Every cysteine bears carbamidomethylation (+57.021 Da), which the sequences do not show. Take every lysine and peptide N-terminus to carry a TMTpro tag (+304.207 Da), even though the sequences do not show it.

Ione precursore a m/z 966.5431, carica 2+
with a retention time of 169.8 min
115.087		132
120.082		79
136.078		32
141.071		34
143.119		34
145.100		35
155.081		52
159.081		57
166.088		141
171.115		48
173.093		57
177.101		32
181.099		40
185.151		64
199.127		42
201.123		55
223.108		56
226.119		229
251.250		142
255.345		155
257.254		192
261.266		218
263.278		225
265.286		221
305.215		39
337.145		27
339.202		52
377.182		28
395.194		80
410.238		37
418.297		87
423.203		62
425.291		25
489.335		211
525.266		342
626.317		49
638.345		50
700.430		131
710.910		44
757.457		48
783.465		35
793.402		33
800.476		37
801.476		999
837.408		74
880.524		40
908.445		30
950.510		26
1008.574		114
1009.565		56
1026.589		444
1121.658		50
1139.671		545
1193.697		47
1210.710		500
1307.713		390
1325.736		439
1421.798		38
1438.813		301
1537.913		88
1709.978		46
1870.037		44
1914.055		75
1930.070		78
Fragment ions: 166.088 = y1 +F | 223.108 = y2 +G | 395.194 = y4 +AT | 793.402 = y8 | 418.297 = b1 +I | 489.335 = b2 +A | 700.430 = b4 +PN | 801.476 = b5 +T | 1026.589 = b7 +PQ | 1139.671 = b8 +L | 1210.710 = b9 +A | 1325.736 = b10 +D | 1438.813 = b11 +L | 1709.978 = b14 +VAT | 377.182 = y4-H2O | 783.465 = b5-H2O | 880.524 = b6-H2O | 1008.574 = b7-H2O | 1009.565 = b7-NH3 | 1121.658 = b8-H2O | 1193.697 = b9-NH3 | 1307.713 = b10-H2O | 1421.798 = b11-NH3 | 155.081 = int(AT-H2O) | 173.093 = int(AT) | 226.119 = int(PQ) | 339.202 = int(PQL) | 410.238 = int(PQLA) | 525.266 = int(PQLAD) | 120.082 = imm(F) | 305.215 = tag ion
Best match: IAPNTPQLADLVATGF
Confidence: confident
Close rivals: none
Calculated monoisotopic mass: 1931.0689 Da; Error: +1.4 ppm

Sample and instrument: organism=Cricetulus griseus. Sample details: run type: fraction series; strain: CHO-K1 GS; material: cells; extract: tryptic peptides, high pH reversed-phase fraction; fraction: fraction 3. The protease used was trypsin. Spectrometer: timsTOF Pro.